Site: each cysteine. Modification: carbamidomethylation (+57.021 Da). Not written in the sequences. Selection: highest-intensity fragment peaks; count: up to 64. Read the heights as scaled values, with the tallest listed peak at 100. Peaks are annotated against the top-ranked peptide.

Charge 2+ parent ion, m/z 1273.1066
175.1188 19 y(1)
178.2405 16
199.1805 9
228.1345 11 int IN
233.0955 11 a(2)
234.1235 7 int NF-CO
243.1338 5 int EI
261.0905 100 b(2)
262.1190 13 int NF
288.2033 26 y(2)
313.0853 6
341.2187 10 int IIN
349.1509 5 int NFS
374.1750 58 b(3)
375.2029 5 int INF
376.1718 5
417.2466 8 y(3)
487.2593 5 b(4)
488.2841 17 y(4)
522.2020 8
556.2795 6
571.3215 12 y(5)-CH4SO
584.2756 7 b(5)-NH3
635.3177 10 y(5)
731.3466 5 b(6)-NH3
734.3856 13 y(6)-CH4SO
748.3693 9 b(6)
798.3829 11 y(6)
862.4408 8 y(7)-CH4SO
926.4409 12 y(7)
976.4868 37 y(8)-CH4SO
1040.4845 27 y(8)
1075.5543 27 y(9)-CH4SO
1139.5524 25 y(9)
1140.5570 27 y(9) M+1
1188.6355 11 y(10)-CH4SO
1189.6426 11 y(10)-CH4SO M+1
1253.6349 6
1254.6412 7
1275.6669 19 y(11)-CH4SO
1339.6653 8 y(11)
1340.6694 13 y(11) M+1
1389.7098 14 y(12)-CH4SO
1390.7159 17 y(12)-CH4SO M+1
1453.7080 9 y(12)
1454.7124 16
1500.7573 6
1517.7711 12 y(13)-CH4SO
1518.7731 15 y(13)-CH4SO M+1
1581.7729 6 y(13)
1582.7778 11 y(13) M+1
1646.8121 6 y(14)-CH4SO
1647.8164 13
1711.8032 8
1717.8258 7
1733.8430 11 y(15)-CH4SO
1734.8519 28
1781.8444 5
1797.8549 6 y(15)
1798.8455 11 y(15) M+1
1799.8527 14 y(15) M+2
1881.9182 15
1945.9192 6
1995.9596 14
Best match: MEIINFSEQNSIVNQYM[+15.9949]AEIR [very strong, 99%]
Intensity explained: 80%; Backbone bonds with an ion: 16 of 20; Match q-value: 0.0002; Measured neutral mass: 2544.199 Da; Order taken from the database: M1-E2, N5-F6, S7-E8, S11-I12

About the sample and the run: The origin of the sample is Prevotella intermedia ATCC 25611 = DSM 20706. Conditions of this sample: strain: ATCC 25611. The digest was prepared with trypsin. The measurements used Orbitrap Fusion Lumos as the mass spectrometer and HCD for fragmentation.